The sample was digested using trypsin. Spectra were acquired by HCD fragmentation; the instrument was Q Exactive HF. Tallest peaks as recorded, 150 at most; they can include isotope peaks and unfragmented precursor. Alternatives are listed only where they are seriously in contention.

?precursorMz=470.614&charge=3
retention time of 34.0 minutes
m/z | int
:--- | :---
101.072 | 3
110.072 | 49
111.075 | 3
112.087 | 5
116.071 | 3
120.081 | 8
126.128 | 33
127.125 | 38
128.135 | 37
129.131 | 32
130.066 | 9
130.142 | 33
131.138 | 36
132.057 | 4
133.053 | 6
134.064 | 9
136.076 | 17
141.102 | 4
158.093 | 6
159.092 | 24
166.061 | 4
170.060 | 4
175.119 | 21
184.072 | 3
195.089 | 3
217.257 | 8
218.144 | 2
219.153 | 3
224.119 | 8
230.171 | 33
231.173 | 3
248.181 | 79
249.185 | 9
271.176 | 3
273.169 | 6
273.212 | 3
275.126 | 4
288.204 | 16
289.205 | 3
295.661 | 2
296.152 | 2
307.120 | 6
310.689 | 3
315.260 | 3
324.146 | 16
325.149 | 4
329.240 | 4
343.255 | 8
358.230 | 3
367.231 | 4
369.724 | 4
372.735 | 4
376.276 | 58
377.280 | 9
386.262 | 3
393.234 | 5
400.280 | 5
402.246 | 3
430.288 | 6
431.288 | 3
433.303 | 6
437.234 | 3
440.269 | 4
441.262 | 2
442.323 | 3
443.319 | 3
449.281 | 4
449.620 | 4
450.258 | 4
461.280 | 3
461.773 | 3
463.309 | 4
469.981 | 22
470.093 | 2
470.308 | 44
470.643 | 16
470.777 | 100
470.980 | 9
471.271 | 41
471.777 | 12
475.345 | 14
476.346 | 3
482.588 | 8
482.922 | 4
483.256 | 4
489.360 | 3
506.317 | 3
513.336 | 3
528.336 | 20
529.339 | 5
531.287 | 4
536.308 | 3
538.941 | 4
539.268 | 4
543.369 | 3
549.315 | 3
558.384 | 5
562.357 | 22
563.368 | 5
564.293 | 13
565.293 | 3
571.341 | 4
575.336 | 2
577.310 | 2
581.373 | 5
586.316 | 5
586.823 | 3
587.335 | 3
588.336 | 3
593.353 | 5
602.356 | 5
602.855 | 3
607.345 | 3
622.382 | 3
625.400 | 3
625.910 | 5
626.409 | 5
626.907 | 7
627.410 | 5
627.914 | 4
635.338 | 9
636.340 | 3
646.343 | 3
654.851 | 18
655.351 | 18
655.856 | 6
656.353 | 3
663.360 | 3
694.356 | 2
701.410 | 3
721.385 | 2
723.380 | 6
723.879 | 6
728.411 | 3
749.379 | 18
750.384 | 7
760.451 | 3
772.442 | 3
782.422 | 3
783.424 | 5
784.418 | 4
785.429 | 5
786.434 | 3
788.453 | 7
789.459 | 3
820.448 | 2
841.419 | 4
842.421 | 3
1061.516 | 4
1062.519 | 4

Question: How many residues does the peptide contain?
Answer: 8 residues.

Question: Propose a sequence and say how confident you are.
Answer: (tmt)-LQGPYM(ox)VK(tmt)
Reliability: firm
Competing matches: -

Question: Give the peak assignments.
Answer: {"101.072": "immonium Q", "126.128": "tag reporter", "127.125": "tag reporter", "128.135": "tag reporter", "129.131": "tag reporter", "130.142": "tag reporter", "131.138": "tag reporter", "136.076": "immonium Y", "230.171": "whole tag", "231.173": "whole tag iso1", "315.260": "a1", "343.255": "b1", "376.276": "y1", "377.280": "y1 iso1", "443.319": "a2", "449.281": "precursor-64^3", "475.345": "y2", "476.346": "y2 iso1", "528.336": "b3", "529.339": "b3 iso1", "558.384": "y3-64", "622.382": "y3", "788.453": "b5", "789.459": "b5 iso1"}

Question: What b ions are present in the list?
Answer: b1, b3 and b5.

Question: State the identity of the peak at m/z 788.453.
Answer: The signal at m/z 788.453 corresponds to b5, namely the first 5 residues (LQGPY), charge 1+.